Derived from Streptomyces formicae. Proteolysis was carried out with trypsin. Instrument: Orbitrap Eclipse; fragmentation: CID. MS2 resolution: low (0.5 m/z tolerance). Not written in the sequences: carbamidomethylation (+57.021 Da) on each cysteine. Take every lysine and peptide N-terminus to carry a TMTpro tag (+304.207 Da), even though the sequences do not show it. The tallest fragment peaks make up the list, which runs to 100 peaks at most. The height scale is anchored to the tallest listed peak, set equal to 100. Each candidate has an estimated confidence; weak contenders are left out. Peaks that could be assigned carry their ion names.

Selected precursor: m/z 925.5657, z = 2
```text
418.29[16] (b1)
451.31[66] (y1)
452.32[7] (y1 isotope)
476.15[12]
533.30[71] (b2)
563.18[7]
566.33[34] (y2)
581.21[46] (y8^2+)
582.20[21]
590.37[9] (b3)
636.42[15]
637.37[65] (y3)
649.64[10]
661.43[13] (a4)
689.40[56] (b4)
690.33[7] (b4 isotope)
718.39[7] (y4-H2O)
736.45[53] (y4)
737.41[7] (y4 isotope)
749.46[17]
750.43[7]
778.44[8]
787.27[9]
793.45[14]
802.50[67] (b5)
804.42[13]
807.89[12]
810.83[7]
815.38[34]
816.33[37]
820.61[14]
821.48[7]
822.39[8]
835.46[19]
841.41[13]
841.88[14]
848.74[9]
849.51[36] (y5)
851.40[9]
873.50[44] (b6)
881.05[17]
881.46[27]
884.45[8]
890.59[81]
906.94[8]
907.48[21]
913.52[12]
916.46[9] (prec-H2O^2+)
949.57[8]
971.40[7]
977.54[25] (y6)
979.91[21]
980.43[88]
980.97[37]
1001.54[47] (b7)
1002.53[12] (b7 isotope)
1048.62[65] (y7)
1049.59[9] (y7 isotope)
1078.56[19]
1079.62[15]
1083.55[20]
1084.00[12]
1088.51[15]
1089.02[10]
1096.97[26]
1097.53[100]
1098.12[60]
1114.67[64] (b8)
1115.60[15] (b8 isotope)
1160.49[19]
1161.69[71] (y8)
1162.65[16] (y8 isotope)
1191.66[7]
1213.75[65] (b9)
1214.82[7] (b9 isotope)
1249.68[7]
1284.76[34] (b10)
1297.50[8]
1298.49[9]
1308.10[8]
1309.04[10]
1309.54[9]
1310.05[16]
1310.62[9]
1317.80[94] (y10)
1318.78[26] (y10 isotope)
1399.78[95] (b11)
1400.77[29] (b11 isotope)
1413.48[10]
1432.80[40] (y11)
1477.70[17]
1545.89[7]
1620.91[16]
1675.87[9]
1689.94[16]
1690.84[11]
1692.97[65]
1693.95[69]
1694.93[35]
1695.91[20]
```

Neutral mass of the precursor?
Using (m/z − 1.00728) × 2, the mass is 1849.117 Da.

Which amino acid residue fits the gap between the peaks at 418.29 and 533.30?
The two peaks differ by 115.01; this matches aspartate (D), residue mass 115.03.

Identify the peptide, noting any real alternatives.
LDGVIAQIVADK
Conf.: 99%

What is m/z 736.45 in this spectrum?
m/z 736.45 is identified as y4, representing the last 4 residues (VADK), charge 1+.

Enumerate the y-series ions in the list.
y1, y2, y3, y4, y5, y6, y7, y8, y10 and y11.